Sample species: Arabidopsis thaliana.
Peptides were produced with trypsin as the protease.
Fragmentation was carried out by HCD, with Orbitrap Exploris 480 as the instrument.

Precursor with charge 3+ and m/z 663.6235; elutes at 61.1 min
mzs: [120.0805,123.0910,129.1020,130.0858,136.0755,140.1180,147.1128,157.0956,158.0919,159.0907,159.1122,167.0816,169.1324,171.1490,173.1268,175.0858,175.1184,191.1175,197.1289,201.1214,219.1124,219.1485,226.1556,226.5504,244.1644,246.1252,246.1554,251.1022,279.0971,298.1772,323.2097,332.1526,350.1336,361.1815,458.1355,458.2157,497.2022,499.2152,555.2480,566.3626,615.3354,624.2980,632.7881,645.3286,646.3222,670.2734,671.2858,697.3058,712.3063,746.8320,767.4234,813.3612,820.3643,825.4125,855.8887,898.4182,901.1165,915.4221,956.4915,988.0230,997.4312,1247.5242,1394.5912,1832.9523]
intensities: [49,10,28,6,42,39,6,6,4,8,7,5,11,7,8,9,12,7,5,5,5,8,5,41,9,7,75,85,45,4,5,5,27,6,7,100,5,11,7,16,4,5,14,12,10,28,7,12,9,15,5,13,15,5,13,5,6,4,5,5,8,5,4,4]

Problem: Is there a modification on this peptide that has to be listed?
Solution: The answer is no.

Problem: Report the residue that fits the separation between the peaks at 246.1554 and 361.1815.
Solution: It works out to 115.0261, which fits aspartate (D) (residue mass 115.0269).

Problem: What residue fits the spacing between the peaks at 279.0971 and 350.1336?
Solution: gap=71.0365; residue=alanine (A); residue mass=71.0371

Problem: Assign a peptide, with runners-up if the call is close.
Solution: DYAFVEFSDPRDADDAR, 0.99

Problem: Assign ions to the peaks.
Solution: y1 = 175.1184 | y2 = 246.1554 | y3 = 361.1815 | y8 = 915.4221 | y8++ = 458.2157 | y12++ = 697.3058 | y13++ = 746.8320 | y14++ = 820.3643 | y15++ = 855.8887 | b2 = 279.0971 | b3 = 350.1336 | b4 = 497.2022 | y1-NH3 = 158.0919 | y11-NH3 = 1247.5242 | a2 = 251.1022 | AF-CO internal = 191.1175 | AF internal = 219.1124 | PRDAD internal = 555.2480 | PRDADD internal = 670.2734 | imm. F = 120.0805 | imm. Y = 136.0755

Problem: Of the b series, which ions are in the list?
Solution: b2, b3 and b4.

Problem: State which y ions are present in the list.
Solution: y1, y2, y3, y8, y12, y13, y14 and y15.

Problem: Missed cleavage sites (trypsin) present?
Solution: 1 altogether: after R11.